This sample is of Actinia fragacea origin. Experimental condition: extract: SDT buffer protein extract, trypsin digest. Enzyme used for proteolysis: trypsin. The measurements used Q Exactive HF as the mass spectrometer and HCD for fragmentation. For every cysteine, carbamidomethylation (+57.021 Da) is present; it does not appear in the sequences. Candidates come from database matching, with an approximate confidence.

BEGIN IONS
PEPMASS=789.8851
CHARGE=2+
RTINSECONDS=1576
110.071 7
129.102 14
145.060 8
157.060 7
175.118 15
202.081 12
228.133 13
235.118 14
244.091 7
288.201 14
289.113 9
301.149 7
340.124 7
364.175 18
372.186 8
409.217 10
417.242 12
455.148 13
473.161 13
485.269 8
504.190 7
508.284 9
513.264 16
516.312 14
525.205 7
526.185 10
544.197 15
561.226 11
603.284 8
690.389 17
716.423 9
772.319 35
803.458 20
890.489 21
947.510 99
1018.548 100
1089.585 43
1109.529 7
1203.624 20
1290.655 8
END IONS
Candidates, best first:
#1 SGGSSNAAGSSTVVELR: very high
PTMs: none; Molecular formula: C62H107N21O27; Calculated monoisotopic mass: 1577.7645 Da; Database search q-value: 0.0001
Labelled peaks: b(2) (145.060), y(1) (175.118), b(3) (202.081), y(2) (288.201), b(4) (289.113), y(3) (417.242), b(6)-NH3 (473.161), y(4) (516.312), b(7)-NH3 (544.197), b(7) (561.226), y(6) (716.423), y(7) (803.458), y(8) (890.489), y(9) (947.510), y(10) (1018.548), y(11) (1089.585), y(12) (1203.624), y(13) (1290.655)